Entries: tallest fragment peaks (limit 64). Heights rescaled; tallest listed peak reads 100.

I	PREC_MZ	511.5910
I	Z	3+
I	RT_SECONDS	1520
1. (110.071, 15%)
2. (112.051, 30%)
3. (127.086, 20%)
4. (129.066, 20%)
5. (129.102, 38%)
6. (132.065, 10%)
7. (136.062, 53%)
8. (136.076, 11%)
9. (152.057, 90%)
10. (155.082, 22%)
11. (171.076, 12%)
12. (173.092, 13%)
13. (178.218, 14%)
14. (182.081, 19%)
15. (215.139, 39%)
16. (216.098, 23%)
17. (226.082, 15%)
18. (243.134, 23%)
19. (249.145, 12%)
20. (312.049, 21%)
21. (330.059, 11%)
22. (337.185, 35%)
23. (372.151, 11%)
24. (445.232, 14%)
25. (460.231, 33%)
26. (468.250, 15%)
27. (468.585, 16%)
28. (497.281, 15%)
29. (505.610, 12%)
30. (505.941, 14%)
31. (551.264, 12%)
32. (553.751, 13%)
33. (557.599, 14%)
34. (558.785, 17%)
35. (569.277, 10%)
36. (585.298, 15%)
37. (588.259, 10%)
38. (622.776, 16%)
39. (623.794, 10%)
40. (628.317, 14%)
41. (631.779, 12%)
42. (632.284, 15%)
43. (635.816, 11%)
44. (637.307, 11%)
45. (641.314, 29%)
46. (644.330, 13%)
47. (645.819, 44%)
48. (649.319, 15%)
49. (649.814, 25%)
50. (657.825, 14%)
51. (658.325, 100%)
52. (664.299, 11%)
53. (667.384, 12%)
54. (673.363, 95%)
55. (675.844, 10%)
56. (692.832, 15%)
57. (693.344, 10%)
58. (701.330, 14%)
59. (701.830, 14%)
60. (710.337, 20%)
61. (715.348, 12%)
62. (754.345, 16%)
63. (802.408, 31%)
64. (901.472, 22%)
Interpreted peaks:
673.363 → y6+
337.185 → y6++
802.408 → y7+ +E
901.472 → y8+ +V
558.785 → y10++ +SQ
645.819 → y12++ +SS
710.337 → y13++ +E
243.134 → b2+ +LE
632.284 → b6+
129.102 → y1-H2O+
637.307 → y12-NH3++
701.330 → y13-H2O++
701.830 → y13-NH3++
215.139 → a2+
Suggested sequence: LESSSQVEPGTDRK
Chance of being right: 0.90
Modifications: none
Elemental formula: C62H105N19O26
Theoretical neutral mass: 1531.7478 Da
Cleavages seen: 6 of 13
Protein: Enoyl-CoA delta isomerase 2 (ECI2, O75521)
Protein positions: 122-135
Protein's organism: Homo sapiens
Residues the ladder does not order: S5-Q6, P9-K14

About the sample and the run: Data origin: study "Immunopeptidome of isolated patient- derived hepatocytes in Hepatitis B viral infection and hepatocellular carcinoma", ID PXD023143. This sample is of Homo sapiens origin. Digestion enzyme: none used. Acquisition details: instrument Orbitrap Fusion Lumos, fragmentation HCD.